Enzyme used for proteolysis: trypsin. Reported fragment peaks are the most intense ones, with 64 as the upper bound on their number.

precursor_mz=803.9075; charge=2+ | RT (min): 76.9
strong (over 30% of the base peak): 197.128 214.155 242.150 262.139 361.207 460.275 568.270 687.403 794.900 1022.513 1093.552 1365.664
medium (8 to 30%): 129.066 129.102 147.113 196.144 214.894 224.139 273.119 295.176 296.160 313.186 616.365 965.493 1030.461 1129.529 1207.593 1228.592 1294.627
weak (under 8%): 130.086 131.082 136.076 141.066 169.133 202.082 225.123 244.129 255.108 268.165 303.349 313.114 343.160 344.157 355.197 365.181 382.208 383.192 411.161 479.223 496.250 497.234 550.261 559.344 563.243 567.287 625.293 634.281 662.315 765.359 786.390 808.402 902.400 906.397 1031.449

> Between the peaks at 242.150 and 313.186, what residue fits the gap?
Observed 71.036, residue mass 71.037, matched to alanine (A).

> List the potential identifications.
QIASNAGYDAGVVVDK
Certainty: 0.99

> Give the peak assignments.
- internal AG, 129.07
- y1-H2O, 129.10
- y1-NH3, 130.09
- Imm-Y, 136.08
- y1, 147.11
- internal SN, 202.08
- a2, 214.16
- b2-H2O, 224.14
- b2-NH3, 225.12
- b2, 242.15
- y2-H2O, 244.13
- internal ASN-H2O, 255.11
- y2, 262.14
- internal ASN, 273.12
- b3-H2O, 295.18
- b3-NH3, 296.16
- b3, 313.19
- internal DAGV, 343.16
- internal ASNA, 344.16
- y3, 361.21
- b4-H2O, 382.21
- b4-NH3, 383.19
- y4, 460.28
- b5-H2O, 496.25
- b5-NH3, 497.23
- y5, 559.34
- b6-H2O, 567.29
- b6-NH3, 568.27
- y6, 616.37
- b7-NH3, 625.29
- y7, 687.40
- p-H2O 2+, 794.90
- b9-H2O, 902.40
- y9, 965.49
- y10, 1022.51
- b11-H2O, 1030.46
- b11-NH3, 1031.45
- y11, 1093.55
- b12-H2O, 1129.53
- y12, 1207.59
- b13-H2O, 1228.59
- y13, 1294.63
- y14, 1365.66

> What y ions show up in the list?
y1, y2, y3, y4, y5, y6, y7, y9, y10, y11, y12, y13 and y14.

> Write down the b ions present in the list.
b2 and b3.

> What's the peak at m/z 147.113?
m/z 147.113 is labelled y1, which refers to the last residue (K), charge 1+.

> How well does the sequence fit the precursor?
The m/z calculates to 803.9072, so the error is +0.4 ppm.